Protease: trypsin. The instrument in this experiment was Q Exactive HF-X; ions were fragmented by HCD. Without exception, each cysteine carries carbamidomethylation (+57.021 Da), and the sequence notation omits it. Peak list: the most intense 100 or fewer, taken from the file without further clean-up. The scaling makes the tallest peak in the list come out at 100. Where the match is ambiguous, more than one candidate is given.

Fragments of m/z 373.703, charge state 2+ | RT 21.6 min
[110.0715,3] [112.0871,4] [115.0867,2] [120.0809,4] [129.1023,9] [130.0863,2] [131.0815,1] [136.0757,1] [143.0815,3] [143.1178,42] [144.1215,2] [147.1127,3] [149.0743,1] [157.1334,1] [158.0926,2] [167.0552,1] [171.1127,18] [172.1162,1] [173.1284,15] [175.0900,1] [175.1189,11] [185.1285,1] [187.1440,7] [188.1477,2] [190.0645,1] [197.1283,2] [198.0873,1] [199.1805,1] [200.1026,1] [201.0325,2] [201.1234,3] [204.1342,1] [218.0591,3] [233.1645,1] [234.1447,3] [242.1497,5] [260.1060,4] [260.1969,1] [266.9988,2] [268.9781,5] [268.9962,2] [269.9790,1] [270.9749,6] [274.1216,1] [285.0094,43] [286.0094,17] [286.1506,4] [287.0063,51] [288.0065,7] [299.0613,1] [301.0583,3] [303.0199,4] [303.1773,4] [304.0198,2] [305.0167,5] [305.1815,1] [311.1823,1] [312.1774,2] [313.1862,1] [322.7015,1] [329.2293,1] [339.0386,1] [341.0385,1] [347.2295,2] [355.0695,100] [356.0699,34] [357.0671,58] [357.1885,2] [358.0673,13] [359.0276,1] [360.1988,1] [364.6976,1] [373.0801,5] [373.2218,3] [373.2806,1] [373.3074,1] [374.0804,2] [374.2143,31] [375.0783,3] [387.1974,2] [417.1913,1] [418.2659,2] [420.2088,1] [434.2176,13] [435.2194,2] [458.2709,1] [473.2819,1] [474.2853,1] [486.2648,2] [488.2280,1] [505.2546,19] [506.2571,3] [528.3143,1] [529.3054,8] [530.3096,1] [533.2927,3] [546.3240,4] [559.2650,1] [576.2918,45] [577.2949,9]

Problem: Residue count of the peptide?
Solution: Length: 7 residues.

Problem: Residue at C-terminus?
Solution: Arginine (R).

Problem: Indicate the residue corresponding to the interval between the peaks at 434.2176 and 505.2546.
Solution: Gap 71.0370: alanine (A), residue mass 71.0371.

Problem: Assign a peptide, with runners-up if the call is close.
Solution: GLAAMQR - secure, 99%

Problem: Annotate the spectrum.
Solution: 175.1189 -> y1, 303.1773 -> y2, 434.2176 -> y3, 505.2546 -> y4, 576.2918 -> y5, 171.1127 -> b2, 242.1497 -> b3, 313.1862 -> b4, 158.0926 -> y1-17, 286.1506 -> y2-17, 417.1913 -> y3-17, 488.2280 -> y4-17, 559.2650 -> y5-17, 143.1178 -> a2, 364.6976 -> p-18^2, 274.1216 -> int(AAM), 112.0871 -> imm(R-17), 144.1215 -> a2 13C, 172.1162 -> b2 13C, 435.2194 -> y3 13C, 506.2571 -> y4 13C, 577.2949 -> y5 13C